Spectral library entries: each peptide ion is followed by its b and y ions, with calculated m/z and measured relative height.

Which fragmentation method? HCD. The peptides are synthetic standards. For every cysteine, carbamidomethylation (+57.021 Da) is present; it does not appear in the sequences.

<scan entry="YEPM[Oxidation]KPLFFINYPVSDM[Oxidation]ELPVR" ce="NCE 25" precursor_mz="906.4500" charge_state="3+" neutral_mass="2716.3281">
<masses>175.119 293.113 371.240 484.324 511.754 579.795 585.289 613.367 641.831 661.326 665.296 698.852 760.402 780.384 828.910 875.429 875.433 878.444 962.461 1022.502 1061.530 1158.582 1169.570 1213.118 1282.654 1321.646 1396.697 1435.689 1559.760</masses>
<heights>5 29 32 5 3 83 7 3 5 22 2 16 7 19 2 10 10 8 26 6 11 100 8 16 7 11 7 13 11</heights>
<annotation>"y1" "b2" "y3" "y4" "b8++" "y10++" "b9++" "y5" "b10++" "y11++" "b5" "b11++" "y6" "b12++" "b13++" "y7" "b7" "b14++" "y8" "b8" "y9" "y10" "b9" "y20++" "b10" "y11" "b11" "y12" "b12"</annotation>
</scan>

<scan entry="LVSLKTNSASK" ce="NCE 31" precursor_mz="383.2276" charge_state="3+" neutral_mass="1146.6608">
<masses>147.113 213.160 234.145 305.182 368.203 392.214 424.745 468.261 506.257 517.796 607.305 735.400 848.484 935.516</masses>
<heights>26 19 25 8 51 11 24 100 16 31 80 71 7 4</heights>
<annotation>"y1" "b2" "y2" "y3" "y7++" "y4" "y8++" "y9++" "y5" "y10++" "y6" "y7" "y8" "y9"</annotation>
</scan>

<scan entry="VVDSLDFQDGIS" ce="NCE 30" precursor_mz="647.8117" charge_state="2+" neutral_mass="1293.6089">
<masses>106.050 199.144 219.134 314.171 401.203 514.287 519.241 629.314 776.383 904.441 1076.490</masses>
<heights>56 89 39 30 26 34 19 100 30 18 94</heights>
<annotation>"y1" "b2" "y2" "b3" "b4" "b5" "y5" "b6" "b7" "b8" "b10"</annotation>
</scan>

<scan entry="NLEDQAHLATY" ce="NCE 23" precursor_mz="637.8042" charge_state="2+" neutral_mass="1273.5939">
<masses>182.081 228.134 283.129 354.166 357.177 404.683 461.225 467.250 472.204 496.743 524.241 547.267 580.783 600.262 604.309 671.299 675.346 803.405 808.358 918.432 921.442 992.480 1047.474 1093.527 1160.558</masses>
<heights>26 72 59 3 20 1 4 3 5 12 4 35 11 3 10 4 10 8 6 44 9 49 100 14 2</heights>
<annotation>"y1" "b2" "y2" "y3" "b3" "b7++" "b8++" "y4" "b4" "b9++" "y9++" "b10++" "y10++" "b5" "y5" "b6" "y6" "y7" "b7" "y8" "b8" "b9" "y9" "b10" "y10"</annotation>
</scan>

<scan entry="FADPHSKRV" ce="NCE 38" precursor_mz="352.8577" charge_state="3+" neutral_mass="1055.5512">
<masses>219.113 274.187 313.690 334.140 362.217 402.282 489.314 626.373 723.426</masses>
<heights>9 7 58 3 17 12 100 52 12</heights>
<annotation>"b2" "y2" "y5++" "b3" "y6++" "y3" "y4" "y5" "y6"</annotation>
</scan>

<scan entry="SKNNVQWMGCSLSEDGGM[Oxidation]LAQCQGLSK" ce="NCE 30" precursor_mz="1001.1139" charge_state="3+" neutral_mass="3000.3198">
<masses>147.113 216.134 234.145 347.229 404.250 532.309 543.289 671.347 692.340 820.398 891.435 988.467 1004.519</masses>
<heights>12 11 48 9 42 14 17 21 72 51 100 31 47</heights>
<annotation>"y1" "b2" "y2" "y3" "y4" "y5" "b5" "b6" "y6" "y7" "y8" "b8" "y9"</annotation>
</scan>

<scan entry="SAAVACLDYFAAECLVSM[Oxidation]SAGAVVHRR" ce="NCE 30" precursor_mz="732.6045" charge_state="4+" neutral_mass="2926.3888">
<masses>159.076 175.119 230.114 318.186 329.182 400.219 476.775 520.270 550.293 560.250 563.284 586.963 593.809 643.343 673.334 699.885 779.901 788.361 843.400 844.422 879.941 915.459 951.424 988.993 1070.525 1098.492 1128.038 1169.530 1184.580</masses>
<heights>37 18 70 3 33 17 8 8 13 11 3 3 85 97 9 66 100 21 7 72 84 74 27 41 24 11 36 7 17</heights>
<annotation>"b2" "y1" "b3" "y9+++" "b4" "b5" "y9++" "y14+++" "y10++" "b6" "y15+++" "y16+++" "y11++" "y12++" "b7" "y13++" "y14++" "b8" "y22+++" "y15++" "y16++" "y17++" "b9" "y18++" "y19++" "b10" "y20++" "b11" "y21++"</annotation>
</scan>

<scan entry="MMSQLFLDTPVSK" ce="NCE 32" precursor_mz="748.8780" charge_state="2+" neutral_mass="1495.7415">
<masses>147.113 234.145 263.088 333.213 350.120 430.266 478.179 531.314 591.263 646.341 759.425 906.493 1019.577 1147.636 1234.668 1365.708</masses>
<heights>11 34 39 3 10 84 10 46 11 42 42 100 48 7 41 5</heights>
<annotation>"y1" "y2" "b2" "y3" "b3" "y4" "b4" "y5" "b5" "y6" "y7" "y8" "y9" "y10" "y11" "y12"</annotation>
</scan>

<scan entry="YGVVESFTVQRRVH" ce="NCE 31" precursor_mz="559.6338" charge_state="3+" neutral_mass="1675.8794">
<masses>156.077 221.092 320.160 419.229 448.265 521.799 565.315 629.836 679.370 728.905 757.415</masses>
<heights>21 33 16 1 2 5 36 59 100 33 86</heights>
<annotation>"y1" "b2" "b3" "b4" "y7++" "y8++" "y9++" "y10++" "y11++" "y12++" "y13++"</annotation>
</scan>

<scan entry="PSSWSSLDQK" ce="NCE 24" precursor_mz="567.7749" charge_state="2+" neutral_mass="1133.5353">
<masses>147.113 185.092 272.124 275.171 390.198 432.217 458.203 475.733 503.282 519.249 545.235 590.314 677.346 745.352 860.378 863.426 950.458 988.437 1037.490</masses>
<heights>20 65 26 75 16 1 23 2 6 3 8 24 100 8 84 41 93 6 70</heights>
<annotation>"y1" "b2" "b3" "y2" "y3" "y7++" "b4" "y8++" "y4" "y9++" "b5" "y5" "y6" "b7" "b8" "y7" "y8" "b9" "y9"</annotation>
</scan>

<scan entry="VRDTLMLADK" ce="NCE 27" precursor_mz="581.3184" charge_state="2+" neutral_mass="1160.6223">
<masses>147.113 256.177 262.140 371.204 415.234 446.261 577.301 585.336 716.376 791.433 829.460 900.497 906.460 1015.524</masses>
<heights>100 11 71 19 22 21 16 20 48 13 84 72 17 88</heights>
<annotation>"y1" "b2" "y2" "b3" "b7++" "y4" "y5" "b5" "b6" "y7" "b7" "b8" "y8" "b9"</annotation>
</scan>